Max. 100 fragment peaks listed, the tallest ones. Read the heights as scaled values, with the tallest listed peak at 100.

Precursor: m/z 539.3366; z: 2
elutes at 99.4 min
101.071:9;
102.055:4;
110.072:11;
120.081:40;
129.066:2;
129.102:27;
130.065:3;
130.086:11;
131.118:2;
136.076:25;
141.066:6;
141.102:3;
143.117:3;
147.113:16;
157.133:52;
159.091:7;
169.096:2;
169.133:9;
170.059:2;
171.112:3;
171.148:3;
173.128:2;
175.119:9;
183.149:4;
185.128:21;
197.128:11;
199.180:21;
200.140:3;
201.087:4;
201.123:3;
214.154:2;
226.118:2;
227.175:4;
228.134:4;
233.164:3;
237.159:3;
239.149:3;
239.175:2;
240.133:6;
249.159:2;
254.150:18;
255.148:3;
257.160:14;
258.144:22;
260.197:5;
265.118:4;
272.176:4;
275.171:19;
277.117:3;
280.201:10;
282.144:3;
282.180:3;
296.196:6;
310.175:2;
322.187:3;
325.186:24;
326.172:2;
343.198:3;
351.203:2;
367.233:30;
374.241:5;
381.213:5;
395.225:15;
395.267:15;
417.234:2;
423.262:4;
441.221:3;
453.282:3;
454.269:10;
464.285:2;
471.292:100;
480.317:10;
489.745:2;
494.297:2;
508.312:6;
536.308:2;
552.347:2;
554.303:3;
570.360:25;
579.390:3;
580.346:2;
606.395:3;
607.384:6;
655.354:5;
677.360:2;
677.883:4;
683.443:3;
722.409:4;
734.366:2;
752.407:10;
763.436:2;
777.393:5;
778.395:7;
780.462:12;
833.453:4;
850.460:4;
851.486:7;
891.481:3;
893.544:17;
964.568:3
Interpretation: ALLN(-17.03)LVPVQK (0.75)
Precursor neutral mass: 1076.659 Da
Peak assignments: 101.071 (Q immonium), 129.102 (y1-H2O), 130.086 (y1-NH3), 147.113 (y1), 157.133 (a2), 169.133 (internal VP-CO), 185.128 (b2), 197.128 (internal VP), 199.180 (internal LL-CO), 200.140 (internal VQ-CO), 227.175 (internal LL), 228.134 (internal VQ), 257.160 (y2-H2O), 258.144 (y2-NH3), 275.171 (y2), 280.201 (b3-H2O), 296.196 (internal VPV), 310.175 (internal N(-17.03)LV), 325.186 (internal PVQ), 367.233 (a4), 374.241 (y3), 395.225 (b4), 423.262 (internal LN(-17.03)LV), 453.282 (y4-H2O), 454.269 (y4-NH3), 471.292 (y4), 480.317 (a5), 508.312 (b5), 570.360 (y5), 579.390 (a6), 607.384 (b6), 683.443 (y6), 763.436 (y7-NH3), 780.462 (y7), 893.544 (y8)

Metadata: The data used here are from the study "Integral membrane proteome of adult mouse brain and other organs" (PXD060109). The sample was obtained from Mus musculus. Conditions of this sample: genotype: wild type; material: lung; extract: integral membrane fraction (carbonate-extracted); time: adult. Cleaved with trypsin.